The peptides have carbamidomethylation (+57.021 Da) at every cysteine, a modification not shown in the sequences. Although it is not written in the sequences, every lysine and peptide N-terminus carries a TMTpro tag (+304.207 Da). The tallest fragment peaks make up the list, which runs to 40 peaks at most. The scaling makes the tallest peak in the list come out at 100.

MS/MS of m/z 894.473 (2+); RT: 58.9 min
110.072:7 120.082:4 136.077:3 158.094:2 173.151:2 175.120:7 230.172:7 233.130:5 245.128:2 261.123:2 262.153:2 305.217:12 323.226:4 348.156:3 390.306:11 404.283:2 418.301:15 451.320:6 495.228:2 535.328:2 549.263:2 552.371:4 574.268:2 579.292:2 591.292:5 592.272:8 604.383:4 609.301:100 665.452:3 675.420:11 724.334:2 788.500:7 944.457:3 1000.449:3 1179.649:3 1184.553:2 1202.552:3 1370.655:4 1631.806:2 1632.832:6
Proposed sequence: IWALFEDPYSSR
Estimated confidence: very high, 99%
Modified residues: only the fixed ones; Molecular formula: C78[13C]7H123N17[15N]2O23; Calculated monoisotopic mass: 1786.9215 Da; Explained intensity: 79%; Backbone bonds with an ion: 8 of 11; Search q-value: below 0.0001; Organism: Mus musculus; Order not fixed by the main ion series: F5-E6, P8-S10
Fragment annotation:
  609.301 y5
  418.301 b1
  305.217 cleaved tag
  390.306 a1
  675.420 b3
  592.272 y5-NH3
  175.120 y1
  788.500 b4
  233.130 PY-CO internal
  591.292 y5-H2O
  604.383 b2
  120.082 F immonium
  1370.655 y11
  348.156 PYS internal
  1179.649 b7
  136.077 Y immonium
  1000.449 y8
  724.334 y6
  262.153 y2
  158.094 y1-NH3
  261.123 PY internal
  1184.553 y10
  495.228 y4-NH3
  245.128 y2-NH3

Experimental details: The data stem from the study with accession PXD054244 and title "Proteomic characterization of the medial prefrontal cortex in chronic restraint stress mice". Origin (species): Mus musculus. Protein cleavage by trypsin. Tandem mass spectra were obtained on Orbitrap Fusion Lumos.